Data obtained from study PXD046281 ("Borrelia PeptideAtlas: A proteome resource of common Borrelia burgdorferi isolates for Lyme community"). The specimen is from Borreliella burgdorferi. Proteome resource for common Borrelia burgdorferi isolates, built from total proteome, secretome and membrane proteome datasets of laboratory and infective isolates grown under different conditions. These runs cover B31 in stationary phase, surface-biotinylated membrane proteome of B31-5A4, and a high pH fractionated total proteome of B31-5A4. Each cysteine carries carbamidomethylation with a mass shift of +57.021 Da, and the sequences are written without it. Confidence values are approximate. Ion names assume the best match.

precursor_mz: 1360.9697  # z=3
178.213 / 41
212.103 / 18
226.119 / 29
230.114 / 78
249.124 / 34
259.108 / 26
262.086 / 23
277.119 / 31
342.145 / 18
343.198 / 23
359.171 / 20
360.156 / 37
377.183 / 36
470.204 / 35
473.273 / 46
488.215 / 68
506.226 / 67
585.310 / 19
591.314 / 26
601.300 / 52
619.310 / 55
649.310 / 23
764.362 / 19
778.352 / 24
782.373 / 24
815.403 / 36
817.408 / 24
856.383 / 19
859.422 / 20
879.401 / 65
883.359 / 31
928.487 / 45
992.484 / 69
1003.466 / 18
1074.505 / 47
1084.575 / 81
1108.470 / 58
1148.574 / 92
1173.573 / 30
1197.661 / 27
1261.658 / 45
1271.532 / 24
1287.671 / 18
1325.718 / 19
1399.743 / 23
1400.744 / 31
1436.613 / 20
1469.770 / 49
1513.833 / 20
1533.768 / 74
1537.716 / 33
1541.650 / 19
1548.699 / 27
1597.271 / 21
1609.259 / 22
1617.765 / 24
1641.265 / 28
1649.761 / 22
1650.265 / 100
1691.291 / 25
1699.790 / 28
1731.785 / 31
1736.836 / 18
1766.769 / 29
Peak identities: none made
Best candidate: unassigned
Neutral mass: 4079.887 Da